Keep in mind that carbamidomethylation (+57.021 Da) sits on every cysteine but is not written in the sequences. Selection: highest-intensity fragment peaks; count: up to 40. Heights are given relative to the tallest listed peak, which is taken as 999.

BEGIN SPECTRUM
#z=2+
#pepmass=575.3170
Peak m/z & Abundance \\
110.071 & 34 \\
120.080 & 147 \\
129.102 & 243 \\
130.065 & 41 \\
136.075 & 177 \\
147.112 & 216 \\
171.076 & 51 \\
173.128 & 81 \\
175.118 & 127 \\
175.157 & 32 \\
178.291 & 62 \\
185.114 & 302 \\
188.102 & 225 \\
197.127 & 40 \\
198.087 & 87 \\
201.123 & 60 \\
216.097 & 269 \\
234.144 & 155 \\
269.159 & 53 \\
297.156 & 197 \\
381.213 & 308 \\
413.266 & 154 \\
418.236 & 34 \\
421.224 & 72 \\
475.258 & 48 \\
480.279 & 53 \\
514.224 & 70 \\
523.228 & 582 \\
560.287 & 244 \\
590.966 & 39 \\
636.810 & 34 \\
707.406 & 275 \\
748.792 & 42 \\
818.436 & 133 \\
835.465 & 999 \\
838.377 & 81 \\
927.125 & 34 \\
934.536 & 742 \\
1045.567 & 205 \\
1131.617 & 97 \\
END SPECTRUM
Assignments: {"y1 +K": 147.112, "y2 +S": 234.144, "y3 +F": 381.213, "y4 +V": 480.279, "y6 +NL": 707.406, "y7 +Q": 835.465, "y7^2": 418.236, "y8 +V": 934.536, "b2 +NT": 216.097, "y1-18": 129.102, "y7-17": 818.436, "b2-18": 198.087, "b3-18": 297.156, "a2": 188.102, "int. TV-28": 173.128, "int. TV": 201.123, "Imm-F": 120.080}
First choice: NTVQNLVFSK, 0.99
Precursor mass error: +0.4 ppm
Share of listed intensity explained: 62%
Bonds covered: 7 of 9
Source protein: Biotin--protein ligase (Hlcs, Q920N2)
Location: 264-273
Taxon: Mus musculus
Precursor neutral mass: 1148.619 Da

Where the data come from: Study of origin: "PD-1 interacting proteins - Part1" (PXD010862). In terms of species, the sample is from Mus musculus. Sample details: material: CD4+ effector T cells; extract: Strep-Tactin affinity purification of PD-1 complexes. The protein sample was treated with trypsin for digestion. Note that the instrument was Orbitrap Fusion Lumos. Fragment peaks have been charge-reduced to 1+ wherever their charge could be determined.